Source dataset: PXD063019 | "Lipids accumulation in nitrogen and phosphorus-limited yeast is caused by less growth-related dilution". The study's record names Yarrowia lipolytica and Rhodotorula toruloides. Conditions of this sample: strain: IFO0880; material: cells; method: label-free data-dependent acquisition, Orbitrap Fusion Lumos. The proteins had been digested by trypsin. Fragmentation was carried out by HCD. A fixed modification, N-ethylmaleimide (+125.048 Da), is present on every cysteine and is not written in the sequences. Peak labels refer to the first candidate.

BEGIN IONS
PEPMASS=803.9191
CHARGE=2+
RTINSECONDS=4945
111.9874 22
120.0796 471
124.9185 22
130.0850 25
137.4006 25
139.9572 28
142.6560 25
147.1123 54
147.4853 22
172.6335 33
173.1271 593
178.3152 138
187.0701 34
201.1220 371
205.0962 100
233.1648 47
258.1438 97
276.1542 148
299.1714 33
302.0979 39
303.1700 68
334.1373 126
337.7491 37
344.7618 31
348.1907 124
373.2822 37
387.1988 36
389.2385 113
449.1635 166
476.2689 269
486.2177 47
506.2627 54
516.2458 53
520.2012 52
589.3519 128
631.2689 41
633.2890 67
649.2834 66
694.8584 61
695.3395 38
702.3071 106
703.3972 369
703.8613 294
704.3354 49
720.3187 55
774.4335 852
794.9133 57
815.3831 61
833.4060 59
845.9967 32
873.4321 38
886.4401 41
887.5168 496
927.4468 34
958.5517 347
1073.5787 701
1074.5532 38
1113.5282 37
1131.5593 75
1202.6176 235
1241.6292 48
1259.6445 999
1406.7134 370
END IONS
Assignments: y12 = 1259.6445, y7 = 774.4335, y10 = 1073.5787, a2 = 173.1271, y8 = 887.5168, immonium F = 120.0796, b2 = 201.1220, y13 = 1406.7134, y6 = 703.3972, y9 = 958.5517, y13++ = 703.8613, y4 = 476.2689, y11 = 1202.6176, internal FGED = 449.1635, y2 = 276.1542, y5 = 589.3519, internal FGE = 334.1373, b3 = 348.1907, y3 = 389.2385, b7-H2O = 702.3071, internal FG = 205.0962, y2-H2O = 258.1438, b11 = 1131.5593, b6 = 649.2834, b8-H2O = 815.3831, y13-H2O++ = 694.8584, b8 = 833.4060, precursor-H2O++ = 794.9133, b7 = 720.3187, y1 = 147.1123, b5-H2O = 516.2458, y12-H2O = 1241.6292, b6-H2O = 631.2689, internal GED = 302.0979, y13-NH3++ = 695.3395, b4-H2O = 387.1988, internal GE = 187.0701, internal LAN = 299.1714, y1-NH3 = 130.0850
Likeliest peptide: SLFGEDALANLSIEK - 0.99
Chemical formula: C71H115N17O25 | Mass error: -0.8 ppm | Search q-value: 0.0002 | Precursor neutral mass: 1605.824 Da